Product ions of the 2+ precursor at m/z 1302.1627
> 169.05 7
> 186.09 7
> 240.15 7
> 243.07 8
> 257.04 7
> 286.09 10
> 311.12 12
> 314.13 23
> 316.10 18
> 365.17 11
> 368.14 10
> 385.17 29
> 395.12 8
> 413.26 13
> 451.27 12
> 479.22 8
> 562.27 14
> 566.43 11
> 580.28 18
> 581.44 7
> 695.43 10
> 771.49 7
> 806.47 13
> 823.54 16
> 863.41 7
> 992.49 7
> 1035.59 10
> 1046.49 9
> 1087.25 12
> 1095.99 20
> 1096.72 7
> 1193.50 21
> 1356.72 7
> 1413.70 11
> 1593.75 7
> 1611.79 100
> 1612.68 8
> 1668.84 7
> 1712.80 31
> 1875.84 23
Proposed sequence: AGGAGVPAFYTPTGYGTLVQEGGSPIK(+8) (99%)
Mods: a heavy SILAC label on K27
Theoretical neutral mass: 2602.3159 Da
Precursor error: -1.9 ppm
Bonds covered: 15 of 26
From protein: Succinyl-CoA:3-ketoacid coenzyme A transferase 1, mitochondrial (OXCT1, P55809)
Protein's organism: Homo sapiens
Order taken from the database: A1-G3, P7-F9, P12-T13, G16-T17, L18-V19, G22-S24, P25-K27
Peak annotations:
y3 365.17
y6 566.43
y7 695.43
y8 823.54
y10 1035.59
y12 1193.50
y13 1356.72
y14 1413.70
y16 1611.79
y17 1712.80
y18 1875.84
y21²⁺ 1095.99
b3 186.09
b4 257.04
b5 314.13
b6 413.26
b11 992.49
y16-H2O 1593.75
y21-H2O²⁺ 1087.25
b3-NH3 169.05
b4-NH3 240.15
b6-H2O 395.12
a5 286.09
a6 385.17
a10 863.41
y16²⁺ or y8-NH3 806.47
y16 isotope 1612.68

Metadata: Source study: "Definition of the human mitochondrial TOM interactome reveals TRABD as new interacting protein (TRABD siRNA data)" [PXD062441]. Source species: Homo sapiens. Experimental condition: strain: HEK293 Flp-In T-REx; material: whole cell lysate; medium: SILAC DMEM high glucose with 10% dialyzed FBS; time: 72 h after siRNA transfection; silac mix: TRABD siRNA versus non-targeting siRNA. The peptides come from proteins digested with trypsin. MS2 spectra: HCD, acquired on Orbitrap Ascend. Low-resolution MS/MS; allow 0.5 m/z on fragment masses.